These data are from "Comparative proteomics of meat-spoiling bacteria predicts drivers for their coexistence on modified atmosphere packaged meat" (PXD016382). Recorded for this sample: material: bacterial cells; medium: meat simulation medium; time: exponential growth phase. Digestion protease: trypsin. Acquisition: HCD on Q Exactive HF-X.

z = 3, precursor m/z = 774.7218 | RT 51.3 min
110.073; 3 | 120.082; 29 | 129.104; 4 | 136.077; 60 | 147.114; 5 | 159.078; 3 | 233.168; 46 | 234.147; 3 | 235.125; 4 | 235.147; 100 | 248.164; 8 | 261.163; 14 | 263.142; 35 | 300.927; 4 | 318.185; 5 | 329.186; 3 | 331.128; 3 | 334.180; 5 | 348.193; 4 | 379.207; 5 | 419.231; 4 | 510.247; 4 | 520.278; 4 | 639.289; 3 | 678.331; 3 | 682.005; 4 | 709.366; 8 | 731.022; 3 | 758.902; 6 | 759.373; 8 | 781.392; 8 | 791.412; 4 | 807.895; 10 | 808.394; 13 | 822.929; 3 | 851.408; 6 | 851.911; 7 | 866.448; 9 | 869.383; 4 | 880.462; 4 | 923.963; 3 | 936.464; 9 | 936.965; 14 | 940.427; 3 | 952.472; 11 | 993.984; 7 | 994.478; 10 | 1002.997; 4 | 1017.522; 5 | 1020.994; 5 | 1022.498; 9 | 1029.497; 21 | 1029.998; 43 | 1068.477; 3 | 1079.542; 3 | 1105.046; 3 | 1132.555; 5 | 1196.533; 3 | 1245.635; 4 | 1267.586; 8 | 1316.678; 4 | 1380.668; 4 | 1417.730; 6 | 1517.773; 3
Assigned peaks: 147.114 is y1 | 234.147 is y2 | 348.193 is y3 | 520.278 is y5 | 334.180 is y6²⁺ | 781.392 is y7 | 880.462 is y8 | 1017.522 is y9 | 1132.555 is y10 | 1245.635 is y11 | 1316.678 is y12 | 1417.730 is y13 | 709.366 is y13²⁺ | 758.902 is y14²⁺ | 822.929 is y15²⁺ | 866.448 is y16²⁺ | 923.963 is y17²⁺ | 1002.997 is y19²⁺ | 1105.046 is y21²⁺ | 261.163 is b2 | 318.185 is b3 | 419.231 is b4 | 952.472 is b18²⁺ | 129.104 is y1-H2O | 993.984 is y19-H2O²⁺ | 994.478 is y19-NH3²⁺ | 1022.498 is y20-H2O²⁺ | 233.168 is a2 | 329.186 is internal-QVT | 331.128 is internal-DSQ | 110.073 is imm H | 120.082 is imm F
Peptide: LFGTGDSQVTALDHVNFTANSK - highly likely, 90%
Mods: none
Precursor mass error: +6.4 ppm
Cleavages seen: 21 of 21
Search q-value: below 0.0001
Precursor neutral mass: 2321.144 Da
Residues whose order the peaks leave open: none